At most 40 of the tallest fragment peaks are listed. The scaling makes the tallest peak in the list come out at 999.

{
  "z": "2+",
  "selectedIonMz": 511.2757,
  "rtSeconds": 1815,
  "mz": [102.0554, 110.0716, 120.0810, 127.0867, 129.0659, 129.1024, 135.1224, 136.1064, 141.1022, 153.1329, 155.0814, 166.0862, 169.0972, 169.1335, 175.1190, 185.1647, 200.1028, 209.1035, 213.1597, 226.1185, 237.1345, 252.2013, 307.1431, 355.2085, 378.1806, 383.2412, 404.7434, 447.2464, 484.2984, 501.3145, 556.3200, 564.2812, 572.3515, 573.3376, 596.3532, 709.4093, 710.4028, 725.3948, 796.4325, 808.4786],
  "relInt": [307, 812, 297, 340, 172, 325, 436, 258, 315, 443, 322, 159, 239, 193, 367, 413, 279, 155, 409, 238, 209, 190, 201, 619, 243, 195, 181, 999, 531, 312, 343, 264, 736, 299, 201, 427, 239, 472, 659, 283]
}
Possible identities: {"AGPAENVMVK[+6.0201]": 0.99}
Chemical formula: C37[13C]6H74N12O14S
Share of listed intensity explained: 32%
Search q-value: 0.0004
Neutral mass: 1020.537 Da
Residues the ladder does not order: A1-G2, N6-V7
Ions assigned:
y1	153.13
y2	252.20
y3	383.24
y5	596.35
y6	725.39
y7	796.43
y8 2+	447.25
b2	129.07
b3	226.12
y1-H2O	135.12
y1-NH3	136.11
imm E	102.06

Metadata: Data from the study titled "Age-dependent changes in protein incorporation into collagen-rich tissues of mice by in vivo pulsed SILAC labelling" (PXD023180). Sample source (organism): Mus musculus. Sample conditions: treatment: pulsed SILAC heavy lysine diet. Proteins were digested with trypsin. The fragmentation method was HCD.